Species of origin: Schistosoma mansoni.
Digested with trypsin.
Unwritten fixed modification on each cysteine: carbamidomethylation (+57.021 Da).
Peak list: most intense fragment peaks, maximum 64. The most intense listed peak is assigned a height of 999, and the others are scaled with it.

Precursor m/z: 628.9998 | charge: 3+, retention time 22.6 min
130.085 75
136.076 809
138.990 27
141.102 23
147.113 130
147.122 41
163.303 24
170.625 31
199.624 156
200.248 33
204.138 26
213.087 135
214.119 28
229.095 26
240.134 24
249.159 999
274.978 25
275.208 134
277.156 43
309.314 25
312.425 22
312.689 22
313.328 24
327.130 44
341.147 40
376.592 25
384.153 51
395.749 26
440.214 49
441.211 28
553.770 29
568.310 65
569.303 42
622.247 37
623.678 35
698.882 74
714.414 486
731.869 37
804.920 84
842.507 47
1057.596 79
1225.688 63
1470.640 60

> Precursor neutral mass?
1883.978 Da, the result of (m/z minus 1.00728) times 3.

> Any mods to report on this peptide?
The answer is no.

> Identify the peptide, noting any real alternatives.
YIPDNGPASQKPENVKK (near certain, 99%)

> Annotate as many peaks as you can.
- 130.085: y1-NH3
- 136.076: immonium Y
- 147.113: y1
- 213.087: int(PD)
- 214.119: int(NV)
- 249.159: a2
- 275.208: y2
- 277.156: b2
- 327.130: int(PDN)
- 341.147: int(PEN)
- 384.153: int(PDNG)
- 440.214: int(IPDN)
- 568.310: int(PENVK)
- 698.882: y13^2
- 714.414: y6
- 804.920: y15^2
- 842.507: y7
- 1057.596: y9
- 1225.688: y11

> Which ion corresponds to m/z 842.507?
m/z 842.507: y7, the last 7 residues (KPENVKK), charge 1+.

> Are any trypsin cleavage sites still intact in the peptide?
The missed-cleavage count is 1, with no cut after K16.

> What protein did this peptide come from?
2-oxoglutarate dehydrogenase complex component E1 (A0A3Q0KF78), residues 862 to 878.

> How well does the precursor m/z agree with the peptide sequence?
Theoretical m/z = 628.9987, thus error = +1.8 ppm.